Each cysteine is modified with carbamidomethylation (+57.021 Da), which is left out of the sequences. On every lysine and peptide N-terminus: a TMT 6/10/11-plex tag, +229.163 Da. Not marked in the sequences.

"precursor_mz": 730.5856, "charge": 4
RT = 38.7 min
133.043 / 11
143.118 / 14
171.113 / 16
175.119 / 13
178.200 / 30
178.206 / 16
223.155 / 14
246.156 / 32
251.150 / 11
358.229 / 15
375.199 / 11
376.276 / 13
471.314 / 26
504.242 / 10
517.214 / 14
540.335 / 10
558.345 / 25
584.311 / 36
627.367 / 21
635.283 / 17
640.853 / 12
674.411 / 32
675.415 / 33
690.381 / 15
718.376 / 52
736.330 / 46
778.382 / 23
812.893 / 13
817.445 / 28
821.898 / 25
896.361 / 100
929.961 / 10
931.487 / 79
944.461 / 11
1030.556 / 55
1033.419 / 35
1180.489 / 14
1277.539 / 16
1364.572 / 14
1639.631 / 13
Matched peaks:
* 133.043 = C(cam) immonium
* 175.119 = y1
* 223.155 = int HI-CO
* 246.156 = y2
* 251.150 = int HI
* 358.229 = b2
* 375.199 = y3
* 471.314 = b3
* 504.242 = y4
* 517.214 = y8++
* 540.335 = b4-H2O
* 558.345 = b4
* 584.311 = b9++
* 635.283 = y5
* 640.853 = b10++
* 690.381 = a5
* 718.376 = b5
* 736.330 = y6
* 778.382 = b12++
* 812.893 = b13-H2O++
* 817.445 = b6
* 821.898 = b13++
* 896.361 = y7
* 931.487 = b7
* 1030.556 = b8
* 1033.419 = y8
* 1180.489 = y9
* 1277.539 = y10
* 1364.572 = y11
* 1639.631 = y13
Candidates:
* GAISCVNVHICDSPFHCTMEEAR [firm, 99%]
Elemental formula: C118[13C]4H192N35[15N]O39S4
Theoretical neutral mass: 2918.3135 Da
Precursor error: -0.1 ppm
Cleavages seen: 20 of 22
From protein: Inorganic pyrophosphatase 2, mitochondrial (Ppa2, Q91VM9)
Location: 281-303
Species: Mus musculus
Measured neutral mass: 2918.313 Da
Residues whose order the peaks leave open: G1-A2, C11-D12

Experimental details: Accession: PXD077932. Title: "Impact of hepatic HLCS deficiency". Source organism: Mus musculus. Recorded for this sample: run type: fraction series; material: liver; genotype: Hlcs floxed; time: 24 h fasted; tmt mix: eGFP-injected control and iCre-injected Hlcs liver knockout; fraction: 1. Enzymatic digestion was performed using trypsin. Instrument = Orbitrap Fusion Lumos; fragmentation = HCD.